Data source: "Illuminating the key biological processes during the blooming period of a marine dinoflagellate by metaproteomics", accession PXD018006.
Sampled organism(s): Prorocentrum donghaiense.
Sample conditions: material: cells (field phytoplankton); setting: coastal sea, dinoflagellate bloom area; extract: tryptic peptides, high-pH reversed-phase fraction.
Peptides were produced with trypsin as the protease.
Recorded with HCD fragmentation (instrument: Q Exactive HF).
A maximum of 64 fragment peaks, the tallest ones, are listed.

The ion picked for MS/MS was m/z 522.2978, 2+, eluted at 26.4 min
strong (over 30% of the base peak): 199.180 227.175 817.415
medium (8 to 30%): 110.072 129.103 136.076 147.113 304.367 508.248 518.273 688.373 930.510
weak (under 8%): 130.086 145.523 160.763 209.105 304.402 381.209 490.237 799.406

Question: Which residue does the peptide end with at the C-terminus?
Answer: Lysine, written K.

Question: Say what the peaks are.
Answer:
y1 +K	147.113
y3 +AY	381.209
y4 +H	518.273
y6 +GL	688.373
y7 +E	817.415
y8 +L	930.510
b2 +IL	227.175
y1-H2O	129.103
y1-NH3	130.086
y7-H2O	799.406
a2	199.180
internal HA	209.105
imm. H	110.072
imm. Y	136.076

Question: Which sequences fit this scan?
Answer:
1. ILEGLHAYK (prob. 0.99)